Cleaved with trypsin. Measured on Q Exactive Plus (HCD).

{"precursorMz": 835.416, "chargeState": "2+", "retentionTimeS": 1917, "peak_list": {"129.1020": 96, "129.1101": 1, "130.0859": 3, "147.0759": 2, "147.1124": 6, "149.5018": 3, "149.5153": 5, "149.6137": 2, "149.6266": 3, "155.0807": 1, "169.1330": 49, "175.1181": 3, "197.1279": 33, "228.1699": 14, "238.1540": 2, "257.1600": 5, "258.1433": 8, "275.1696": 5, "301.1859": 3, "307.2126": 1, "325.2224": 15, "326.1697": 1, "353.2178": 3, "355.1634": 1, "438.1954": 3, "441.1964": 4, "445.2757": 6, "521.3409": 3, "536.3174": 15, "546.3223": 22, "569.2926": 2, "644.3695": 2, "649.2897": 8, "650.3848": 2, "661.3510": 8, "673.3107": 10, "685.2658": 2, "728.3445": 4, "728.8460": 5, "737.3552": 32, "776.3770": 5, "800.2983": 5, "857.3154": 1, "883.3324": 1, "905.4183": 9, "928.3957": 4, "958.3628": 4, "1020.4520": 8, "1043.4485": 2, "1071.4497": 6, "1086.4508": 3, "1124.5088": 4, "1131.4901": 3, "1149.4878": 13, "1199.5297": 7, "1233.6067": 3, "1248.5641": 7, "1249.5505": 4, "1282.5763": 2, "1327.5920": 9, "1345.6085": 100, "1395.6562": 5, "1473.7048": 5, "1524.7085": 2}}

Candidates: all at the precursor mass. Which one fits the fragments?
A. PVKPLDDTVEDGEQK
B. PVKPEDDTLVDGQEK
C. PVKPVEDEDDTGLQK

The answer is C. Matched b and y ions by option: 13 for A, 8 for B and 21 for C.

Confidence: 0.99
Explained peaks:
129.1020 → y1-H2O
130.0859 → y1-NH3
147.1124 → y1
169.1330 → a2
197.1279 → b2
228.1699 → int. VK
257.1600 → y2-H2O
258.1433 → y2-NH3
275.1696 → y2
307.2126 → b3-H2O
325.2224 → b3
326.1697 → int. PVE
441.1964 → int. PVED
445.2757 → y4
521.3409 → b5
546.3223 → y5
650.3848 → b6
661.3510 → y6
673.3107 → y12++
685.2658 → int. PVEDED
728.3445 → y13-H2O++
728.8460 → y13-NH3++
737.3552 → y13++
776.3770 → y7
905.4183 → y8
1020.4520 → y9
1124.5088 → b10
1149.4878 → y10
1248.5641 → y11
1282.5763 → b12
1327.5920 → y12-H2O
1345.6085 → y12
1395.6562 → b13
1473.7048 → y13